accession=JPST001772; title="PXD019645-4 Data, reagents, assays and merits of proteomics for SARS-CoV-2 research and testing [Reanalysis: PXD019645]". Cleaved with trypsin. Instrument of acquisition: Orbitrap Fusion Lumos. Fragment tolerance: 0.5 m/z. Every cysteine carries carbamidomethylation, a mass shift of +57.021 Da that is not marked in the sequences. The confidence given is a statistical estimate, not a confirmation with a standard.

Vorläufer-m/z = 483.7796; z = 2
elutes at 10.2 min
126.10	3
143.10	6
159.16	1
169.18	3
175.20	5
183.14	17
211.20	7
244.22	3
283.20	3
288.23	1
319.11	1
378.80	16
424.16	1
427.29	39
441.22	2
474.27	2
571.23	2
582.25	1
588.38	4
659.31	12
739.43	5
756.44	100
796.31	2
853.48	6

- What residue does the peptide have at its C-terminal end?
  Arginine, i.e. R.

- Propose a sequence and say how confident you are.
  LPPANWLR
Certainty: firm, 99%

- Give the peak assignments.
  159.16 is imm. W; 175.20 is y1+; 183.14 is a2+; 211.20 is b2+; 288.23 is y2+; 378.80 is y6++; 427.29 is y7++; 474.27 is y3+; 588.38 is y4+; 659.31 is y5+; 739.43 is y6-NH3+; 756.44 is y6+; 853.48 is y7+

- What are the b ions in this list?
  b2.

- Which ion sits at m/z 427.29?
  At m/z 427.29 the ion is y7++, which denotes the last 7 residues (PPANWLR), charge 2+.

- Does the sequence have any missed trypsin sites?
  None present.

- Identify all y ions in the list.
  y1, y2, y3, y4, y5, y6 and y7.